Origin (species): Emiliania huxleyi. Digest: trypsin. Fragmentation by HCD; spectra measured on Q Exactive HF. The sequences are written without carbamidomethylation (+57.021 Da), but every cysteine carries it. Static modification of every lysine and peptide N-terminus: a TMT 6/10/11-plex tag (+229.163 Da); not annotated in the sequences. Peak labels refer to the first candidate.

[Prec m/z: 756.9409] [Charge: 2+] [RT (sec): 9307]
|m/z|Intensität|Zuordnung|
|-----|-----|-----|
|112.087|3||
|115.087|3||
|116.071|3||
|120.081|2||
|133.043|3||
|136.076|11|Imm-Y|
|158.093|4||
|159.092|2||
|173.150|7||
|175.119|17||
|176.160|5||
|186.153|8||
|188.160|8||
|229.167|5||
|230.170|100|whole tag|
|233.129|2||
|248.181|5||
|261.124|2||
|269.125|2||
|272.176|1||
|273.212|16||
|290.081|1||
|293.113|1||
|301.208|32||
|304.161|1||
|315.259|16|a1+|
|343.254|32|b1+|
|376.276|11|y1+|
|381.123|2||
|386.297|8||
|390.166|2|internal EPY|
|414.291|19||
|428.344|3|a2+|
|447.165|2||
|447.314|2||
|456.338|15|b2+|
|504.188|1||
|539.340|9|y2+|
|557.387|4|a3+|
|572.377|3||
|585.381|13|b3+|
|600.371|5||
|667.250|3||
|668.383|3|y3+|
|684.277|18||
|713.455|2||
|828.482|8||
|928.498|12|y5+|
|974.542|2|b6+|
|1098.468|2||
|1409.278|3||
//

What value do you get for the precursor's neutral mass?
Taking the proton mass 1.00728 off the m/z and then multiplying by 2 gives 1511.867 Da.

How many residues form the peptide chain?
Number of residues: 8.

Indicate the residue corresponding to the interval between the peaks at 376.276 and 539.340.
The two peaks differ by 163.064; this matches tyrosine (Y), residue mass 163.063.

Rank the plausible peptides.
LLEPYEYK [99%]
Probably co-isolated: AIWLDYGCER, charge 2, m/z 756.38; its peaks: y1+ 175.119, y2+ 304.161, b2+ 414.291, b3+ 600.371, y5+ 684.277, b4+ 713.455, b5+ 828.482, y8+ 1098.468